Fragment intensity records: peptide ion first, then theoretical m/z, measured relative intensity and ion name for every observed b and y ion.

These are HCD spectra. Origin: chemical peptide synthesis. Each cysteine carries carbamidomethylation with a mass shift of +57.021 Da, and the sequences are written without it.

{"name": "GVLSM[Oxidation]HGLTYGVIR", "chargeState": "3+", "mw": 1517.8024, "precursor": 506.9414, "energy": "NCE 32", "data": [[157.097, 38, "b2"], [175.119, 15, "y1"], [270.181, 5, "b3"], [288.203, 12, "y2"], [304.182, 4, "y5++"], [354.706, 1, "y6++"], [387.271, 8, "y3"], [406.210, 2, "b8++"], [444.293, 62, "y4"], [508.288, 80, "y9++"], [581.805, 23, "y10++"], [607.356, 47, "y5"], [616.311, 9, "b12++"], [625.322, 60, "y11++"], [672.853, 20, "b13++"], [681.864, 100, "y12++"], [698.329, 3, "b7"], [708.404, 50, "y6"], [811.413, 3, "b8"], [821.488, 20, "y7"], [878.509, 73, "y8"], [912.461, 3, "b9"], [1015.568, 28, "y9"], [1075.524, 2, "b10"]]}

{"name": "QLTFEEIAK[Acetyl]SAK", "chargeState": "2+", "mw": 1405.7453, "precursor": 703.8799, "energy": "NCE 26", "data": [[147.113, 6, "y1"], [218.150, 6, "y2"], [242.150, 43, "b2"], [305.182, 28, "y3"], [343.198, 15, "b3"], [475.287, 20, "y4"], [490.266, 2, "b4"], [532.785, 11, "y9++"], [546.325, 48, "y5"], [583.309, 9, "y10++"], [619.309, 3, "b5"], [639.851, 2, "y11++"], [659.409, 38, "y6"], [748.351, 3, "b6"], [788.451, 64, "y7"], [861.435, 4, "b7"], [917.494, 70, "y8"], [932.472, 2, "b8"], [1064.562, 49, "y9"], [1102.578, 1, "b9"], [1165.610, 100, "y10"], [1278.694, 5, "y11"]]}

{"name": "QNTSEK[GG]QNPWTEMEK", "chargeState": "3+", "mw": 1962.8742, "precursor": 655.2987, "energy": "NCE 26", "data": [[147.113, 10, "y1"], [243.109, 10, "b2"], [276.155, 5, "y2"], [344.156, 4, "b3"], [401.688, 5, "b6++"], [407.196, 9, "y3"], [460.713, 66, "y7++"], [517.734, 7, "y8++"], [522.739, 3, "b8++"], [536.238, 9, "y4"], [560.231, 4, "b5"], [637.286, 35, "y5"], [702.832, 9, "y10++"], [767.354, 5, "y11++"], [802.369, 11, "b6"], [810.870, 7, "y12++"], [823.365, 21, "y6"], [861.394, 14, "y13++"], [918.415, 7, "y14++"], [920.418, 100, "y7"], [930.428, 5, "b7"], [1034.461, 18, "y8"], [1162.520, 4, "y9"]]}

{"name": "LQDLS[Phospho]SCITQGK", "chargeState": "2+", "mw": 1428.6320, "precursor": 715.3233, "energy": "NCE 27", "data": [[147.113, 13, "y1"], [204.134, 35, "y2"], [242.150, 100, "b2"], [332.193, 22, "y3"], [357.177, 65, "b3"], [433.241, 68, "y4"], [470.261, 13, "b4"], [546.325, 10, "y5"], [658.781, 16, "y11++"], [706.355, 38, "y6"], [793.387, 24, "y7"], [960.386, 45, "y8"], [1073.470, 20, "y9"], [1188.497, 85, "y10"]]}

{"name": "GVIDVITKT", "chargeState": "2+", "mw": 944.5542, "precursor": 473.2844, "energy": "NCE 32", "data": [[120.066, 21, "y1"], [157.097, 69, "b2"], [248.160, 64, "y2"], [270.181, 16, "b3"], [281.184, 2, "y5++"], [349.208, 79, "y3"], [385.208, 26, "b4"], [395.239, 5, "y7++"], [462.292, 54, "y4"], [484.277, 16, "b5"], [561.361, 59, "y5"], [597.361, 2, "b6"], [676.388, 100, "y6"], [698.408, 2, "b7"], [789.472, 67, "y7"]]}

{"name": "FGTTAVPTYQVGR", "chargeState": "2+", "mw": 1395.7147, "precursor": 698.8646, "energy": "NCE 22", "data": [[232.140, 2, "y2"], [306.145, 3, "b3"], [407.193, 2, "b4"], [410.719, 1, "y7++"], [459.267, 1, "y4"], [478.230, 11, "b5"], [577.298, 25, "b6"], [820.431, 100, "y7"], [919.500, 16, "y8"], [990.537, 6, "y9"], [1091.584, 2, "y10"]]}

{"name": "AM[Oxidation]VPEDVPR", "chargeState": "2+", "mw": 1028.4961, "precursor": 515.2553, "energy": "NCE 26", "data": [[219.080, 56, "b2"], [272.172, 4, "y2"], [318.148, 23, "b3"], [356.685, 8, "y6++"], [371.240, 5, "y3"], [406.219, 6, "y7++"], [486.267, 2, "y4"], [615.310, 2, "y5"], [712.362, 100, "y6"], [811.431, 24, "y7"]]}

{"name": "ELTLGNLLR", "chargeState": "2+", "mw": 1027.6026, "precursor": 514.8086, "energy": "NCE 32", "data": [[175.119, 8, "y1"], [243.134, 12, "b2"], [288.203, 6, "y2"], [343.221, 2, "y6++"], [344.182, 5, "b3"], [401.287, 5, "y3"], [515.330, 12, "y4"], [572.352, 100, "y5"], [685.436, 34, "y6"], [786.483, 51, "y7"]]}